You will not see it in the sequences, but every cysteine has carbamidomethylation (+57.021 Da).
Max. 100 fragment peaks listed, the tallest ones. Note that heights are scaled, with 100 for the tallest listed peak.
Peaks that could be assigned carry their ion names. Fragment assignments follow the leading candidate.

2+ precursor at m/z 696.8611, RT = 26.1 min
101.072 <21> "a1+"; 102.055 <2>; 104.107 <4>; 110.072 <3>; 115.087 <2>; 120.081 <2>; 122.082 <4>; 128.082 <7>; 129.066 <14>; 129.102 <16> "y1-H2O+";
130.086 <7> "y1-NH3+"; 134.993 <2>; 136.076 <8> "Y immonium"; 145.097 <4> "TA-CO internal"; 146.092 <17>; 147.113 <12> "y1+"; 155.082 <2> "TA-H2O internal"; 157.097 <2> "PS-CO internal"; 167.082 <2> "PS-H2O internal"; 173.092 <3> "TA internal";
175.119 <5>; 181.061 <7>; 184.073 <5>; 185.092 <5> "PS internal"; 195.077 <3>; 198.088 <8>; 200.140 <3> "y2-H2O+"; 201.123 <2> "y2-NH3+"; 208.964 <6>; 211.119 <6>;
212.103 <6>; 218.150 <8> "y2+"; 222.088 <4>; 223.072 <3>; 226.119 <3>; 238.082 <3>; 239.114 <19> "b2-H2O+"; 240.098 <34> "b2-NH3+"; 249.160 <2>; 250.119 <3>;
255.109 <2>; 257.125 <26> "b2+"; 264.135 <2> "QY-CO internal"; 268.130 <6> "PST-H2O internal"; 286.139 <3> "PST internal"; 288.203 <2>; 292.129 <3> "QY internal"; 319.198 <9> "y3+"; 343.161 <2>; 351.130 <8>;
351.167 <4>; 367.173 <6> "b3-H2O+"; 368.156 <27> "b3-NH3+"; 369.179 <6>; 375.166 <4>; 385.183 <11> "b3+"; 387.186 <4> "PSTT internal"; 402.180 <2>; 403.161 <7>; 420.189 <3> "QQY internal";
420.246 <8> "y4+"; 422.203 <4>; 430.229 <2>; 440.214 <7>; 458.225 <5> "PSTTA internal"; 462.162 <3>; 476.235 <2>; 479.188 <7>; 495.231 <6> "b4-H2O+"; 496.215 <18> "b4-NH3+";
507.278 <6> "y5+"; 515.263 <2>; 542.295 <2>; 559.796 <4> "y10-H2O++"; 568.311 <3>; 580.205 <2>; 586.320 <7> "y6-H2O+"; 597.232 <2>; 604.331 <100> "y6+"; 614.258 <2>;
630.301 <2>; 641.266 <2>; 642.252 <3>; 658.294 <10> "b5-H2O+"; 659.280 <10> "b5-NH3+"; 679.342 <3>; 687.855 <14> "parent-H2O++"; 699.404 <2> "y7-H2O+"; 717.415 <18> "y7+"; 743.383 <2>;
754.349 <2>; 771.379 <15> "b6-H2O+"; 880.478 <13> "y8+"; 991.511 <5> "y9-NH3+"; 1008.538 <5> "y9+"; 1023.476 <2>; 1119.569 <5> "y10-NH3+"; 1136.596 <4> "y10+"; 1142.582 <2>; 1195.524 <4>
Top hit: QQQQYIPSTTAK
Probability: 99%
Next best: none in contention
Elemental formula: C60H97N17O21
Calculated monoisotopic mass: 1391.7045 Da
Mass error: +2.3 ppm
Matched intensity: 70%
Cleavages seen: 10 of 11
Order not shown by the fragments: none

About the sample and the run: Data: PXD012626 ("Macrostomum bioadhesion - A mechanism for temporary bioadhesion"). Species: Macrostomum lignano. The sample: strain: DV1. Enzyme used for proteolysis: trypsin. The instrument in this experiment was Q Exactive; ions were fragmented by HCD.